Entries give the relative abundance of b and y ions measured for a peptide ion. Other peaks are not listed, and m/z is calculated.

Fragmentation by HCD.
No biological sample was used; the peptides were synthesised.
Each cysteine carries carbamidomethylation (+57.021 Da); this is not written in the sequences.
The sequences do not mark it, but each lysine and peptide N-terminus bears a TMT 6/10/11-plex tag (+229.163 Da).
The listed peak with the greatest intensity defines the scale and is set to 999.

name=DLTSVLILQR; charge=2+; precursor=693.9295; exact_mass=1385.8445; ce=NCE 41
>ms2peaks
175.119 (819) (y(1))
303.178 (140) (y(2))
345.197 (869) (b(1))
416.262 (150) (y(3))
458.281 (230) (b(2))
529.346 (100) (y(4))
559.329 (240) (b(3))
642.430 (120) (y(5))
646.361 (719) (b(4))
741.498 (80) (y(6))
745.429 (999) (b(5))
828.530 (160) (y(7))
858.513 (869) (b(6))
929.578 (190) (y(8))
971.597 (190) (b(7))
1042.662 (400) (y(9))
1084.682 (30) (b(8))

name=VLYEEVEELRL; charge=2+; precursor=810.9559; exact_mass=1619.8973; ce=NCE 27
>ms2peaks
288.203 (100) (y(2))
329.239 (739) (b(1))
401.287 (999) (y(3))
442.323 (450) (b(2))
530.330 (310) (y(4))
659.372 (60) (y(5))
734.429 (200) (b(4))
745.409 (689) (b(10)++)
758.441 (270) (y(6))
863.471 (300) (b(5))
887.483 (170) (y(7))
1091.582 (230) (b(7))
1179.589 (240) (y(9))
1220.625 (490) (b(8))
1292.673 (360) (y(10))

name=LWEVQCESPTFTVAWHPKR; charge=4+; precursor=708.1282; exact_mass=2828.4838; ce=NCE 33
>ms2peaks
175.119 (61) (y(1))
343.254 (91) (b(1))
476.788 (30) (y(5)++)
512.306 (91) (y(6)++)
523.635 (151) (y(11)+++)
529.334 (61) (b(2))
561.840 (61) (y(7)++)
612.364 (151) (y(8)++)
629.430 (61) (y(3))
658.376 (575) (b(3))
685.898 (212) (y(9)++)
736.422 (212) (y(10)++)
757.445 (394) (b(4))
784.949 (999) (y(11)++)
828.465 (454) (y(12)++)
885.503 (363) (b(5))
892.986 (212) (y(13)++)
973.001 (212) (y(14)++)
1023.605 (61) (y(6))
1174.576 (30) (b(7))
1261.608 (61) (b(8))

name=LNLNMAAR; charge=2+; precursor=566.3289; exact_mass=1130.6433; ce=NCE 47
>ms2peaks
175.119 (999) (y(1))
246.156 (100) (y(2))
317.193 (100) (y(3))
343.254 (330) (b(1))
448.234 (110) (y(4))
457.297 (739) (b(2))
562.277 (80) (y(5))
570.381 (430) (b(3))
675.361 (70) (y(6))
684.424 (819) (b(4))
789.404 (110) (y(7))
815.465 (140) (b(5))
886.502 (20) (b(6))

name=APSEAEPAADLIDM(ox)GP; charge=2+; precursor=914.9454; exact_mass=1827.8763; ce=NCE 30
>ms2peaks
116.071 (40) (y(1))
173.092 (90) (y(2))
301.207 (150) (b(1))
320.127 (180) (y(3))
435.154 (180) (y(4))
548.238 (40) (y(5))
614.335 (90) (b(4))
661.323 (20) (y(6))
685.372 (120) (b(5))
814.414 (999) (b(6))
911.467 (20) (b(7))
982.504 (110) (b(8))
1015.477 (30) (y(10))
1053.541 (130) (b(9))
1168.568 (310) (b(10))
1281.652 (240) (b(11))
1394.736 (190) (b(12))
1509.763 (60) (b(13))

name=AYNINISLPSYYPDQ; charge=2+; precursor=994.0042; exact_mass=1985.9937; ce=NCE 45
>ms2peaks
147.076 (290) (y(1))
262.103 (460) (y(2))
301.207 (450) (b(1))
359.156 (290) (y(3))
464.271 (390) (b(2))
522.219 (30) (y(4))
578.314 (999) (b(3))
691.398 (320) (b(4))
805.441 (500) (b(5))
918.525 (100) (b(6))
1005.557 (70) (b(7))
1118.641 (10) (b(8))

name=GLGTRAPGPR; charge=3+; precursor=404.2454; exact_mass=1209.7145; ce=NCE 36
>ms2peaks
175.119 (999) (y(1))
213.627 (80) (y(4)++)
272.172 (110) (y(2))
287.192 (60) (b(1))
329.193 (120) (y(3))
357.727 (190) (b(5)++)
393.245 (90) (b(6)++)
400.276 (150) (b(2))
426.246 (410) (y(4))
457.297 (140) (b(3))
470.282 (270) (b(8)++)
497.283 (150) (y(5))
518.809 (60) (b(9)++)
558.345 (70) (b(4))
653.384 (40) (y(6))